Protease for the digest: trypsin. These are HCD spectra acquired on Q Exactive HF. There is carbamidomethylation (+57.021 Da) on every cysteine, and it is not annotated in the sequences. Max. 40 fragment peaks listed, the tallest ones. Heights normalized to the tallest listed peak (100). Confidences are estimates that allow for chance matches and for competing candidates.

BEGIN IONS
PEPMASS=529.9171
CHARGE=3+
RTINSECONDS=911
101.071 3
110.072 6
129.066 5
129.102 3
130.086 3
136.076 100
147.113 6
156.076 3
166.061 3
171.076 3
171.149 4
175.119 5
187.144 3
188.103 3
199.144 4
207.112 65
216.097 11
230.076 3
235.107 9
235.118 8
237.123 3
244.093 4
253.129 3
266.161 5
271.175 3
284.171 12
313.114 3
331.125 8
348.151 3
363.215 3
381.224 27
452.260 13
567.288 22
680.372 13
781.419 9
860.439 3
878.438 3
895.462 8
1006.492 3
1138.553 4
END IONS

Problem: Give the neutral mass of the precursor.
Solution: 1586.729 Da, where the mass equals 3 times (m/z − 1.00728).

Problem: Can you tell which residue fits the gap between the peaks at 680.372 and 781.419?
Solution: The two peaks differ by 101.047; this matches threonine (T), residue mass 101.048.

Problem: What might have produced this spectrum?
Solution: AYTNDQNTLDAPHK (confident)

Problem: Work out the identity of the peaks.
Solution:
mz,ion
136.076,imm. Y
207.112,a2
381.224,y3
567.288,y5
680.372,y6
452.260,y4
284.171,y2
216.097,int TN
235.107,b2
781.419,y7
235.118,int PH
331.125,int TND
895.462,y8
110.072,imm. H
147.113,y1
266.161,y2-H2O
244.093,int DQ
1138.553,y10
363.215,y3-H2O
101.071,imm. Q
878.438,y8-NH3
130.086,y1-NH3
1006.492,y9-NH3
188.103,int TN-CO
230.076,int ND
313.114,int TND-H2O
129.102,y1-H2O

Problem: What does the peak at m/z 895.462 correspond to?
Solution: mz=895.462; ion=y8; description=the last 8 residues (NTLDAPHK), charge 1+

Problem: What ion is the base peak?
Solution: Assignment for m/z 136.076: imm. Y, i.e. the immonium ion of tyrosine.

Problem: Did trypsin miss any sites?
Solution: No site was missed.